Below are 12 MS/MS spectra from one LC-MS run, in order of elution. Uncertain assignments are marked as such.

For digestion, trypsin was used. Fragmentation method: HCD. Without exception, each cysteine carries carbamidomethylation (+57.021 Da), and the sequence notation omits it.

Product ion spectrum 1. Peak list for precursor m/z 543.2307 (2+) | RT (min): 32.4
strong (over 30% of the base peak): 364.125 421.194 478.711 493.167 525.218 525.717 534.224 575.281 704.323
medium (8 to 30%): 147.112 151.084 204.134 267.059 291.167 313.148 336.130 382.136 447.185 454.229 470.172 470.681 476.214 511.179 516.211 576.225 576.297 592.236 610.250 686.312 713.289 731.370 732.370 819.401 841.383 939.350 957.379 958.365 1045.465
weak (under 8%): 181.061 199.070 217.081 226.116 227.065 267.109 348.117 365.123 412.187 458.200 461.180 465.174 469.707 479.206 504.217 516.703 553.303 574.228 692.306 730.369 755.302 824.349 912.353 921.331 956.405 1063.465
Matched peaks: no assignments
Interpretation: unassigned
Neutral mass: 1084.447 Da

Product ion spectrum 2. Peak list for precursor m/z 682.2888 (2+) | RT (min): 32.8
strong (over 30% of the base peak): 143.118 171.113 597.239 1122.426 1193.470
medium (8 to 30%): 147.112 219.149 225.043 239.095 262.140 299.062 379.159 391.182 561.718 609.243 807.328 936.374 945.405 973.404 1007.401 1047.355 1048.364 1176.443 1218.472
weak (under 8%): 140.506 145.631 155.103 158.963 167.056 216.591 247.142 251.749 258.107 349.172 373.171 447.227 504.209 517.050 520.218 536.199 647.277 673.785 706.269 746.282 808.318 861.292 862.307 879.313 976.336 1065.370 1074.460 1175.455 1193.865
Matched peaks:
ion	m/z
y11	1193.470
a2	143.118
b2	171.113
y11(2+)	597.239
y10	1122.426
y2	262.140
y9	1007.401
y1	147.112
y7	807.328
y10(2+)	561.718
y3	391.182
y11-NH3	1176.443
b10	973.404
y8	936.374
b12(2+)	609.243
a10	945.405
y11-H2O	1175.455
parent-NH3(2+)	673.785
y3-H2O	373.171
y9(2+)	504.209
int(ADA)	258.107
Interpretation: AVADAEGHAEEDK + a sodium ion in place of a proton (+21.982 Da) (site open)
Confidence: 0.90
Taxon: Bdellovibrio bacteriovorus
Neutral mass: 1362.563 Da

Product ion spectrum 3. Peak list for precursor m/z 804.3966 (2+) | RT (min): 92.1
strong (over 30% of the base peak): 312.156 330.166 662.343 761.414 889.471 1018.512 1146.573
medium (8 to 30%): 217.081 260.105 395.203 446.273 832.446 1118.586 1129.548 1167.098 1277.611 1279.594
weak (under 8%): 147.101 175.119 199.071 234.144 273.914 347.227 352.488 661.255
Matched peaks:
ion	m/z
y9	889.471
y10	1018.512
y11	1146.573
b3-H2O	312.156
y6	662.343
y7	761.414
b3	330.166
y11-NH3	1129.548
y12	1277.611
y4	446.273
b2	217.081
y8	832.446
int(MQ)	260.105
b2-H2O	199.071
y1	175.119
Interpretation: DTLMQEGAVSETVAR selected as M+1
Confidence: 0.90
Calculated monoisotopic mass: 1605.7668 Da
Taxon: Bdellovibrio bacteriovorus
Neutral mass: 1606.779 Da (M+1 peak)

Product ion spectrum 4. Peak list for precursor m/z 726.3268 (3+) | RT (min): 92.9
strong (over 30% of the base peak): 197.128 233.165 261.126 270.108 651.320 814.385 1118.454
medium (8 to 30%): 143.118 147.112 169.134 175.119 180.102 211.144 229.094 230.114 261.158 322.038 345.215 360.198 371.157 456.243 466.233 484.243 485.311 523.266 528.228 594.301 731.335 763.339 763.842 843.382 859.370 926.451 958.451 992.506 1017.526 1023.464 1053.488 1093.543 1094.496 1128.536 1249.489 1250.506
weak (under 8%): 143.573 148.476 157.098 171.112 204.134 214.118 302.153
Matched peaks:
ion	m/z
y7	814.385
y6	651.320
b10	1118.454
b13(2+) isotope	763.842
y1	175.119
y4	523.266
b11	1249.489
y5	594.301
b13(2+)	763.339
Interpretation: SFIHDM(ox)ENGAMIYGAAYNR selected as M+1
Confidence: 0.85
Calculated monoisotopic mass: 2174.9514 Da
Taxon: Bdellovibrio bacteriovorus
Neutral mass: 2175.959 Da (M+1 peak)

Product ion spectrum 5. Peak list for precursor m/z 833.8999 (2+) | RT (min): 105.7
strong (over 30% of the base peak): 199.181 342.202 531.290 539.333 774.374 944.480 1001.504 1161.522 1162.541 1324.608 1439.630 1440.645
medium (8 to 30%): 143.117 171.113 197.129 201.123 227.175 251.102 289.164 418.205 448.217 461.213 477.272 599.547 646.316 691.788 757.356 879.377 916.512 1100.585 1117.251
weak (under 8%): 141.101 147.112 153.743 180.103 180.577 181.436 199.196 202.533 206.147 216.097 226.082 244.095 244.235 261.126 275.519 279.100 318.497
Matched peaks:
ion	m/z
y9	1001.504
a2	199.181
y12 isotope	1440.645
y12	1439.630
y10	1161.522
y6	774.374
b3	342.202
y4	531.290
y8	944.480
y3	418.205
y2	289.164
b2	227.175
y5	646.316
int(DY-CO)	251.102
int(GI)	171.113
int(GI-CO)	143.117
int(DY)	279.100
int(QD)	244.095
int(QD-CO)	216.097
Interpretation: LIDYCGGIQDIENR selected as M+1
Confidence: 0.99
Calculated monoisotopic mass: 1664.7828 Da
Taxon: Bdellovibrio bacteriovorus
Neutral mass: 1665.785 Da (M+1 peak)

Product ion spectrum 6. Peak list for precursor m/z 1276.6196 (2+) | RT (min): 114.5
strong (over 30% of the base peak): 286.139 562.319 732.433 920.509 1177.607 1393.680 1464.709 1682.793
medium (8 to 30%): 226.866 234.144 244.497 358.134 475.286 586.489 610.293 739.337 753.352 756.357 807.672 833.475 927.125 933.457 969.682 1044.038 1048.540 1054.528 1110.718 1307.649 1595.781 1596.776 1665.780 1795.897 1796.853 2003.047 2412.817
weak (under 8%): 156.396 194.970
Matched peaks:
ion	m/z
y16	1682.793
y5	562.319
y14	1464.709
y13	1393.680
y9	920.509
b3	286.139
y7	732.433
y11	1177.607
b7-NH3	739.337
b7	756.357
y15 isotope	1596.776
y8	833.475
y15	1595.781
y17	1795.897
y2	234.144
int(NNE)	358.134
y16-NH3	1665.780
b6-NH3	610.293
y4	475.286
Interpretation: VADLNNEISMASEEQSTGISQISK selected as M+1
Confidence: 0.99
Calculated monoisotopic mass: 2550.2119 Da
Taxon: Bdellovibrio bacteriovorus
Neutral mass: 2551.225 Da (M+1 peak)

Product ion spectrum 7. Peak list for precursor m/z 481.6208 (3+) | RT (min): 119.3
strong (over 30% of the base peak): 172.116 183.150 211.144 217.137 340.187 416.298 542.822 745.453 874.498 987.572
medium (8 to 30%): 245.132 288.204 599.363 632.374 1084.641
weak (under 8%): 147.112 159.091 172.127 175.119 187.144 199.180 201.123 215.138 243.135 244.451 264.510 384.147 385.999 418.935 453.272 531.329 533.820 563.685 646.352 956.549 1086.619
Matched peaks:
ion	m/z
a2	217.137
y3	416.298
y7	874.498
int(LP-CO)	183.150
y9(2+)	542.822
int(LP)	211.144
y6	745.453
y8	987.572
int(PLE)	340.187
y5	632.374
b2	245.132
y10(2+)	599.363
y9	1084.641
int(IT)	215.138
int(LPLE)	453.272
y4	531.329
y1	147.112
int(LE)	243.135
y9-H2O(2+)	533.820
int(IT-CO)	187.144
Interpretation: MILPLEITDLRK selected as M+1
Confidence: 0.99
Calculated monoisotopic mass: 1440.8374 Da
Taxon: Bdellovibrio bacteriovorus
Neutral mass: 1441.841 Da (M+1 peak)

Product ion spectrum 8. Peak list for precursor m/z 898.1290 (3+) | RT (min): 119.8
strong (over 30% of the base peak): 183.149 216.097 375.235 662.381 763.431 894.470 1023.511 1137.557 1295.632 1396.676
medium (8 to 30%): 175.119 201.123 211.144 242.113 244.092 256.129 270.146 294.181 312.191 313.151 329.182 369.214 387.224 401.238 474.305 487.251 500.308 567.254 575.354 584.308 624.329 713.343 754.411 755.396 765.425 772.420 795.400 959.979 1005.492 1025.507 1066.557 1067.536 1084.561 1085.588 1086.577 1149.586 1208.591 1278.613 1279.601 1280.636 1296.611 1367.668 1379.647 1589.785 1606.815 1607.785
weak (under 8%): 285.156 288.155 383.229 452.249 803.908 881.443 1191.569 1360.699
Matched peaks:
ion	m/z
y8	894.470
y7	763.431
y10	1137.557
y3	375.235
y6	662.381
y9	1023.511
y13	1396.676
y12	1295.632
int(PI-CO)	183.149
int(NT)	216.097
y21(2+)	1067.536
y11	1208.591
y1	175.119
b12	1084.561
b12-H2O	1066.557
int(PIT)	312.191
y13-NH3	1379.647
y4	474.305
y5	575.354
b3-H2O	256.129
int(NTP)	313.151
y15-NH3(2+)	795.400
int(SSLL)	401.238
b8-H2O	754.411
int(PIT-H2O)	294.181
y15	1606.815
b8	772.420
b5	500.308
int(PI)	211.144
y15-NH3	1589.785
b4-H2O	369.214
y19(2+)	959.979
int(NE)	244.092
int(PSG)	242.113
int(PITSAN)	584.308
b4	387.224
int(SSL-H2O)	270.146
int(SL)	201.123
y11-NH3	1191.569
int(SSL)	288.155
int(APIT)	383.229
int(LGN)	285.156
y15(2+)	803.908
Interpretation: VSSLLGNTPSGAPITSANEMTSTVTVR selected as M+2
Confidence: 0.99
Calculated monoisotopic mass: 2689.3593 Da
Taxon: Bdellovibrio bacteriovorus
Neutral mass: 2691.365 Da (M+2 peak)

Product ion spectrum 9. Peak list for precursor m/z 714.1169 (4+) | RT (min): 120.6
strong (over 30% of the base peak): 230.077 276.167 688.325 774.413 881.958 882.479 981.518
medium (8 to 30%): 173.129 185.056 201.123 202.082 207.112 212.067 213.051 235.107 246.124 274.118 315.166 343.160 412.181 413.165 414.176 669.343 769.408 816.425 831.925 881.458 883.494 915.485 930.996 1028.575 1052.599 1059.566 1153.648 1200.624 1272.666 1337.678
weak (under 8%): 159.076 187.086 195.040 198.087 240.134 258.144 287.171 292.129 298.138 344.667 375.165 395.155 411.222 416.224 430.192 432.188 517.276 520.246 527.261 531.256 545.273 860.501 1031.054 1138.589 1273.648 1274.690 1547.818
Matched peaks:
ion	m/z
b2	230.077
y14(2+)	774.413
y2	276.167
y18(2+)	981.518
y6	688.325
y16(2+) isotope	881.958
y16(2+)	881.458
y11	1200.624
y17(2+)	930.996
int(SF-CO)	207.112
y12(2+)	669.343
int(SFG-H2O)	274.118
y15(2+)	831.925
y7	816.425
a2	202.082
b4-NH3	413.165
y8	915.485
b2-NH3	213.051
b3	343.160
int(IS)	201.123
int(IS-CO)	173.129
a3	315.166
b4-H2O	412.181
b2-H2O	212.067
y20(2+)	1059.566
y9	1028.575
y12	1337.678
int(SF)	235.107
int(VVDP)	411.222
y22(2+)	1138.589
b4	430.192
y19(2+)	1031.054
int(TGV)	258.144
y14	1547.818
int(PAE)	298.138
y6(2+)	344.667
int(TGV-H2O)	240.134
int(SFG)	292.129
int(GT)	159.076
Interpretation: DNISFGTGVTVVDPLHGDIVKPAEDTR selected as M+1
Confidence: 0.99
Calculated monoisotopic mass: 2851.4352 Da
Taxon: Bdellovibrio bacteriovorus
Neutral mass: 2852.438 Da (M+1 peak)

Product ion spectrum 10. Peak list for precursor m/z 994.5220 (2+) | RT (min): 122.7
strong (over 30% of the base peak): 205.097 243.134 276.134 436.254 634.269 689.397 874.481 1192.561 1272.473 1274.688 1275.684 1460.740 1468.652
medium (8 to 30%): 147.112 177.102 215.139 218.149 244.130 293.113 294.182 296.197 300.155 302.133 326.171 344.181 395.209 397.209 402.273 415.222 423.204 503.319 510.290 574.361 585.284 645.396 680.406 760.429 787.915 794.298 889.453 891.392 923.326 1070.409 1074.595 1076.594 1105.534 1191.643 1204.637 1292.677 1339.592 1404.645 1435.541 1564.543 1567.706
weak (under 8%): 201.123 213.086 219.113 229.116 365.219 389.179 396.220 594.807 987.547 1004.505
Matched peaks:
ion	m/z
y7	689.397
y14 isotope	1275.684
y16	1460.740
y14	1274.688
b2	243.134
y10	874.481
y4	436.254
b4-H2O	397.209
a2	215.139
int(ALN(deam))	300.155
b3	344.181
b3-H2O	326.171
y12	1074.595
b4	415.222
y1	147.112
y2	294.182
int(ETA)	302.133
b5-H2O	510.290
y8	760.429
y11	987.547
y3	365.219
Interpretation: LETALN(deam)AAESLGGAPGVAAFK
Confidence: 0.90
Calculated monoisotopic mass: 1987.0262 Da
Precursor mass error: +1.6 ppm
Taxon: Bdellovibrio bacteriovorus
Neutral mass: 1987.029 Da

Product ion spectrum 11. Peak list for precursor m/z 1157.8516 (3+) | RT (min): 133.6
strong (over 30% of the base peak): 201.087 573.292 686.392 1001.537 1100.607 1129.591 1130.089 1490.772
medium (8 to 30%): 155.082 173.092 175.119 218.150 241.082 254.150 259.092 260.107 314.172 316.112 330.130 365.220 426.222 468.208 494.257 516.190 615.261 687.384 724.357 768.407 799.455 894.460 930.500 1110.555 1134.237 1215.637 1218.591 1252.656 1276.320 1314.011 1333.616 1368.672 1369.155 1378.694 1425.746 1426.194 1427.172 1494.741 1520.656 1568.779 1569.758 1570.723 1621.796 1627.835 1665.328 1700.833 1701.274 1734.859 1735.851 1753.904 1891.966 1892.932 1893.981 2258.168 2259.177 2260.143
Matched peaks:
ion	m/z
y8	1001.537
y4	573.292
y9	1100.607
y10	1215.637
b3	260.107
y7	930.500
y11	1378.694
y3	426.222
y6	799.455
y24(2+)	1333.616
y13	1621.796
y1	175.119
Interpretation: AGMATGEDAGSSGFGGYAFNQN(deam)YDVAMLLFNHR selected as M+2
Confidence: 0.55
Not ruled out: AGMATGEDAGSSGFGGYAFN(deam)QNYDVAMLLFNHR selected as M+2 (prob. 0.10); AGMATGEDAGSSGFGGYAFNQ(deam)NYDVAMLLFNHR selected as M+2 (prob. 0.10); AGMATGEDAGSSGFGGYAFNQNYDVAMLLFNHR selected as M+3 (prob. 0.10)
Taxon: Bdellovibrio bacteriovorus
Neutral mass: 3470.533 Da (M+2 peak)

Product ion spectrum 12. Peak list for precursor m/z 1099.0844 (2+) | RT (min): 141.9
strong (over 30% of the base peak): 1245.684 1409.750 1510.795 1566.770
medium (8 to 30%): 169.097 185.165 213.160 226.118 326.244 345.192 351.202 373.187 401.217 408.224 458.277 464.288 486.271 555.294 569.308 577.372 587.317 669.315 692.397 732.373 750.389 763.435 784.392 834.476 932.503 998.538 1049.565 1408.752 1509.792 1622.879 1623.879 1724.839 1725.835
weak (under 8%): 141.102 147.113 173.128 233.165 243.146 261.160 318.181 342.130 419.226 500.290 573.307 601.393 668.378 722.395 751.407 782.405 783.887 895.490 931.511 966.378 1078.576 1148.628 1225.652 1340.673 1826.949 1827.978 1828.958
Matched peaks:
ion	m/z
y12	1245.684
y14 isotope	1510.795
y13 isotope	1409.750
y14	1509.792
int(PAGF)	373.187
y13	1408.752
int(PAGFL)	486.271
int(PAG)	226.118
b5-H2O	408.224
y3	351.202
y15 isotope	1623.879
y10	1049.565
y5	577.372
b6-H2O	555.294
y15	1622.879
int(PAGFLT)	587.317
y4	464.288
y8	834.476
y6	692.397
y7	763.435
b6	573.307
a2	173.128
int(GFL)	318.181
b7-H2O	668.378
y11	1148.628
int(GFLT)	419.226
y1	147.113
y17	1826.949
Interpretation: SLPAGFLTYPVSQAADILGFK selected as M+2
Confidence: 0.90
Calculated monoisotopic mass: 2194.1674 Da
Taxon: Bdellovibrio bacteriovorus
Neutral mass: 2196.154 Da (M+2 peak)